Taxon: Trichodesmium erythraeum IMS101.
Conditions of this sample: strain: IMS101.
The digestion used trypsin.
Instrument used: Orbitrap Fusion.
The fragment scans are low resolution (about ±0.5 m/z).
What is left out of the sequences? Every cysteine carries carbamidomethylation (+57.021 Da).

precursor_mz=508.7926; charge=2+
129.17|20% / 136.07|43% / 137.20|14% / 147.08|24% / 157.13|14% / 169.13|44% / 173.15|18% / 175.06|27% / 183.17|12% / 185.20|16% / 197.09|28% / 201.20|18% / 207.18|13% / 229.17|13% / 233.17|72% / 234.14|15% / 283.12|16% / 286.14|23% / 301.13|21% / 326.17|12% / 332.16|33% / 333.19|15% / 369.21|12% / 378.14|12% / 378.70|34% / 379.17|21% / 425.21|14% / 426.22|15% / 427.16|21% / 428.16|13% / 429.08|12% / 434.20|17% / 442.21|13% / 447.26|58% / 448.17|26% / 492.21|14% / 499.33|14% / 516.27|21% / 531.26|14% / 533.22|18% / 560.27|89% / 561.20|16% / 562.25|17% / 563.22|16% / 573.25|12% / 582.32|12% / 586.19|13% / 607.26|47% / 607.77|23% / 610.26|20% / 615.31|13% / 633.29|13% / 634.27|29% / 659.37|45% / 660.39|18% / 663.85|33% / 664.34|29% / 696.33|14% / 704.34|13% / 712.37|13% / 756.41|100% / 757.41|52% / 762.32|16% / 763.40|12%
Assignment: FIPVIDGQK (99%)
Molecular formula: C48H77N11O13
Monoisotopic mass: 1015.5702 Da
Precursor mass error: +0.4 ppm
Share of listed intensity explained: 35%
Backbone bonds with an ion: 6 of 8
Protein match: 4-hydroxy-3-methylbut-2-enyl diphosphate reductase (ispH, Q10WA8)
Residues: 111-119
Neutral mass: 1015.571 Da
Order not shown by the fragments: F1-I2, G7-Q8
Fragment assignments: 147.08 y1+, 332.16 y3+, 447.26 y4+, 560.27 y5+, 659.37 y6+, 756.41 y7+, 378.70 y7++, 233.17 a2+, 561.20 y5+ iso1, 660.39 y6+ iso1, 757.41 y7+ iso1